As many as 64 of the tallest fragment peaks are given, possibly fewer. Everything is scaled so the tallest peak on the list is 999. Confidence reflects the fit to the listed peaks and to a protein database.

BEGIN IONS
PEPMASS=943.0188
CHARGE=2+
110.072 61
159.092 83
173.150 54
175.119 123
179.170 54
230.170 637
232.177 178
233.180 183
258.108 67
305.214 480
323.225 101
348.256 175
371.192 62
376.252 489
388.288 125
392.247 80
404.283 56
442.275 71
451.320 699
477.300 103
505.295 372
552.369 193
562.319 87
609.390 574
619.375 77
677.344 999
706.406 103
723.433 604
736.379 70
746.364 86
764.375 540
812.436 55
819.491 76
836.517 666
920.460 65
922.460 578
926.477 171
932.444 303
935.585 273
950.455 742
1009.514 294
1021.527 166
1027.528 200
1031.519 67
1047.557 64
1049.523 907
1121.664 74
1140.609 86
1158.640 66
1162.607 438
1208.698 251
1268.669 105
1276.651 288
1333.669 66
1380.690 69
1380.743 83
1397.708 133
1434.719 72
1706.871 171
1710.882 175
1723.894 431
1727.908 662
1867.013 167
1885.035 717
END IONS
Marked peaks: y(1) +K(+304.21) (451.320); y(2) +T (552.369); y(3) +G (609.390); y(4) +N (723.433); y(5) +L (836.517); y(6) +V (935.585); y(7) +W (1121.664); y(8) +S (1208.698); y(10) +GD (1380.743); b(1) +(+304.21)-A (376.252); b(2) +E (505.295); b(3) +G (562.319); b(4) +D (677.344); b(5) +S (764.375); b(6) +W (950.455); b(7) +V (1049.523); b(8) +L (1162.607); b(9) +N (1276.651); b(10) +G (1333.669); b(11) +T (1434.719); y(4)-NH3 (706.406); y(5)-NH3 (819.491); b(5)-H2O (746.364); b(6)-H2O (932.444); b(7)-H2O (1031.519); a(1) (348.256); a(2) (477.300); a(5) (736.379); a(6) (922.460); a(7) (1021.527); precursor (1885.035); immonium W (159.092); cleaved tag (305.214)
Best candidate: (+304.21)-AEGDSWVLNGTK(+304.21)
Posterior probability: 0.99
Modifications: a TMTpro tag on the N-terminus and a TMTpro tag on K12
Elemental formula: C71[13C]14H135N17[15N]4O26
Error: -0.4 ppm
Intensity explained: 70%
Bond coverage: 11 of 11
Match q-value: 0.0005
Species: Homo sapiens
Precursor neutral mass: 1884.023 Da
Residues whose order the peaks leave open: none

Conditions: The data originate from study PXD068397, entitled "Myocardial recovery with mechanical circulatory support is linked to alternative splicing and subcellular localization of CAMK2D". organism=Homo sapiens. Cleaved with trypsin. The measurements were made on Q Exactive HF-X. Where isotope peaks gave a fragment's charge, it was converted to its singly charged m/z.